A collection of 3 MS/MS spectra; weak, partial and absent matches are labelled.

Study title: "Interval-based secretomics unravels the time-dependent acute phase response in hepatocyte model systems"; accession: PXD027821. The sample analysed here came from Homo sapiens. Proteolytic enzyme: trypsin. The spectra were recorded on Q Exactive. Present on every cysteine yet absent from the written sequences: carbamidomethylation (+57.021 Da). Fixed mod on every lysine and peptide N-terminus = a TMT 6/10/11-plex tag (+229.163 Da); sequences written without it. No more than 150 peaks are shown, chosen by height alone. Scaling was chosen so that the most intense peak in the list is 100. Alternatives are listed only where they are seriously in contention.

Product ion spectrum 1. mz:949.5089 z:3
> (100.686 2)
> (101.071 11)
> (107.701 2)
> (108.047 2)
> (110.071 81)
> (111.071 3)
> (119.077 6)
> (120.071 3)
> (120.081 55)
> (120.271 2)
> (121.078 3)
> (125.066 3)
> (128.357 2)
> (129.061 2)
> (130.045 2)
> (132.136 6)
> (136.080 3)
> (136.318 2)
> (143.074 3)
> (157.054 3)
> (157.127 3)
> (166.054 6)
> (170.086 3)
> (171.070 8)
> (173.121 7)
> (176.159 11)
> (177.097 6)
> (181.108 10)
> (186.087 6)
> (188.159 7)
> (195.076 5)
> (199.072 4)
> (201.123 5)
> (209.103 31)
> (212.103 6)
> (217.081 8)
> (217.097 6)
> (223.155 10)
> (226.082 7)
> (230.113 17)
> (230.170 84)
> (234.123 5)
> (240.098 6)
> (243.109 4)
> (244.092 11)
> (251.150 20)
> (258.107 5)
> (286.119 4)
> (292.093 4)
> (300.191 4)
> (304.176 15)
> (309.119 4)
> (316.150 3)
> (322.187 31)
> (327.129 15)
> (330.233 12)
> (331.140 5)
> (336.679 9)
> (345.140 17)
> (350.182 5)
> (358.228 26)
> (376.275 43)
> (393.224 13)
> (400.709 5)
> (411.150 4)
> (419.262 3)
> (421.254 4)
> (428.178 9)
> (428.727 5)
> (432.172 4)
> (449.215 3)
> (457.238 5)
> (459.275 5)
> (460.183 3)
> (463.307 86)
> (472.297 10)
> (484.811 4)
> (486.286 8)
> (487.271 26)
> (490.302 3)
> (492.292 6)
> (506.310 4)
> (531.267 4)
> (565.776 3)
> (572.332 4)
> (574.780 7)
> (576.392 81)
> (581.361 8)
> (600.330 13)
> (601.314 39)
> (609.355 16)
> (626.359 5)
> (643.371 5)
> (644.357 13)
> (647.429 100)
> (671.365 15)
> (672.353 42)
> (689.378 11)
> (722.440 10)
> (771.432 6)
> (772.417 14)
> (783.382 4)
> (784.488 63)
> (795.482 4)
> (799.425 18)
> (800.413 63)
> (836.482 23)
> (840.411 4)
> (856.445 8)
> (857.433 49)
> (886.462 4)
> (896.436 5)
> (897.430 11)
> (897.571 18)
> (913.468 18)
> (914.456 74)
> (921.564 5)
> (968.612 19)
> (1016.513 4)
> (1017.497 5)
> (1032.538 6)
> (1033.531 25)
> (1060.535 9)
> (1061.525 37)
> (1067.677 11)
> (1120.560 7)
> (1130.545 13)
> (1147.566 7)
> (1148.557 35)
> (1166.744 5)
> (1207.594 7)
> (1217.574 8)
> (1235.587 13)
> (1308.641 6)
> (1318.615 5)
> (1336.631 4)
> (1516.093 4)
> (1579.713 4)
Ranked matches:
1) QQ(+0.98)NAQGGFSSTQDTVVALHALSK, 60%
2) QQN(+0.98)AQGGFSSTQDTVVALHALSK, 35%
Explained peaks (top candidate): 101.071 -> immonium Q | 110.071 -> immonium H | 120.081 -> immonium F | 181.108 -> internal HA-CO | 186.087 -> internal NA | 199.072 -> internal DT-H2O | 201.123 -> internal TV | 209.103 -> internal HA | 212.103 -> internal TQ-H2O | 217.081 -> internal DT | 223.155 -> y2-H2O^2 | 230.113 -> internal TQ | 230.170 -> whole tag | 243.109 -> internal QGG | 244.092 -> internal Q(+0.98)N | 251.150 -> internal LH | 300.191 -> internal TVV | 316.150 -> internal DTV | 322.187 -> internal ALH | 327.129 -> internal TQD-H2O | 330.233 -> a1 | 345.140 -> internal TQD | 358.228 -> b1 | 376.275 -> y1 | 393.224 -> internal ALHA | 421.254 -> internal VALH | 432.172 -> internal STQD | 459.275 -> a2 | 463.307 -> y2 | 484.811 -> y7^2 | 487.271 -> b2 | 576.392 -> y3 | 601.314 -> b3 | 644.357 -> a4 | 647.429 -> y4 | 672.353 -> b4 | 772.417 -> a5 | 783.382 -> b5-NH3 | 784.488 -> y5 | 800.413 -> b5 | 840.411 -> b6-NH3 | 857.433 -> b6 | 886.462 -> a7 | 896.436 -> b7-H2O | 897.430 -> b7-NH3 | 897.571 -> y6 | 914.456 -> b7 | 968.612 -> y7 | 1033.531 -> a8 | 1061.525 -> b8 | 1067.677 -> y8 | 1120.560 -> a9 | 1130.545 -> b9-H2O | 1148.557 -> b9 | 1166.744 -> y9 | 1207.594 -> a10 | 1217.574 -> b10-H2O | 1235.587 -> b10 | 1308.641 -> a11 | 1318.615 -> b11-H2O | 1336.631 -> b11 | 1579.713 -> b13

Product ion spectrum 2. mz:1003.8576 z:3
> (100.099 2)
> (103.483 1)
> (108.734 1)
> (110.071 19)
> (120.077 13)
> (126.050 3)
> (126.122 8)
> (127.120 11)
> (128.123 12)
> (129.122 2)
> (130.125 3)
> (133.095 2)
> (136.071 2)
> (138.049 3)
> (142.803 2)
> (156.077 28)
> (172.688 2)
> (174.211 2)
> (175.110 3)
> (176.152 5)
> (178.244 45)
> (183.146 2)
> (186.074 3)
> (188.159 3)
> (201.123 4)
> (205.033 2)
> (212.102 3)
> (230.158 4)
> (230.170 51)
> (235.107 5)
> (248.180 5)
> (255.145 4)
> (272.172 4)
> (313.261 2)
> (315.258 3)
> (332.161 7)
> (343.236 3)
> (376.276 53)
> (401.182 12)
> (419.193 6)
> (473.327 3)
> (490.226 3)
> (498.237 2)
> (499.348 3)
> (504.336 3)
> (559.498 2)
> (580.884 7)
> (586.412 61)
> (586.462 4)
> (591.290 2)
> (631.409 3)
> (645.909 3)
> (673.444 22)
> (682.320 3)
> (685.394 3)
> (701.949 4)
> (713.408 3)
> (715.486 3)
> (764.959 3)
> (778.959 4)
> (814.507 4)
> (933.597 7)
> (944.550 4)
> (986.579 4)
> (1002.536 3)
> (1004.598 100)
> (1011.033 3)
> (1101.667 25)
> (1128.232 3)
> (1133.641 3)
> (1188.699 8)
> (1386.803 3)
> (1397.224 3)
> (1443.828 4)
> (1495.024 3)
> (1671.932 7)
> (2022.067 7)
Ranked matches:
1) QKTGLDSPTGIDFSDITANSFTVH, 90%
Explained peaks: 110.071 -> immonium H | 126.122 -> tag reporter | 127.120 -> tag reporter | 128.123 -> tag reporter | 156.077 -> y1 | 230.170 -> whole tag | 255.145 -> y2 | 685.394 -> b9-NH3^2 | 713.408 -> b10-H2O^2 | 715.486 -> b2 | 778.959 -> b11^2 | 1011.033 -> b15^2 | 1101.667 -> b6 | 1188.699 -> b7 | 1386.803 -> b9 | 1443.828 -> b10 | 1671.932 -> b12

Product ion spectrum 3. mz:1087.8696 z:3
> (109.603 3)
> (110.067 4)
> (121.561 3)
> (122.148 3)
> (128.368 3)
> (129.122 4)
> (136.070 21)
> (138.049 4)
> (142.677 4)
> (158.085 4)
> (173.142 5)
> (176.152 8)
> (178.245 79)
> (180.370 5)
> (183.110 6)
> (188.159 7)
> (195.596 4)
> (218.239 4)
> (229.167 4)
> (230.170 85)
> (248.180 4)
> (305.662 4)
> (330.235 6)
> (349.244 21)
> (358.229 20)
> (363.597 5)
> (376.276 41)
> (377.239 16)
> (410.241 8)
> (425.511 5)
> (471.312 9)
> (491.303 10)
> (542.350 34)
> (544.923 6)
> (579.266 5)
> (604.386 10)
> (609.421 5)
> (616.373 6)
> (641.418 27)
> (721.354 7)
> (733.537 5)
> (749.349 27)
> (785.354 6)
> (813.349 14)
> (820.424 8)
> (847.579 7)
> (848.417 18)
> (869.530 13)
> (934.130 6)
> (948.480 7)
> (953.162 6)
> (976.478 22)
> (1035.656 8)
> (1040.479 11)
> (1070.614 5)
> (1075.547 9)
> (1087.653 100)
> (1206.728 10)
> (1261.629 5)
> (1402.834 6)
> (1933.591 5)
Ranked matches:
1) FM(+15.99)CEVQVEGYNYTGMGNSTNKK selected as M+1, 75%
2) FM(+15.99)CEVQVEGYN(+0.98)YTGMGNSTNKK, 15%
Explained peaks (top candidate): 230.170 -> whole tag | 349.244 -> a1 | 376.276 -> y1 | 377.239 -> b1 | 733.537 -> y2 | 749.349 -> b4-CH4SO | 785.354 -> a4 | 813.349 -> b4 | 847.579 -> y3 | 848.417 -> b5-CH4SO | 976.478 -> b6-CH4SO | 1035.656 -> y5 | 1040.479 -> b6 | 1075.547 -> b7-CH4SO | 1206.728 -> y7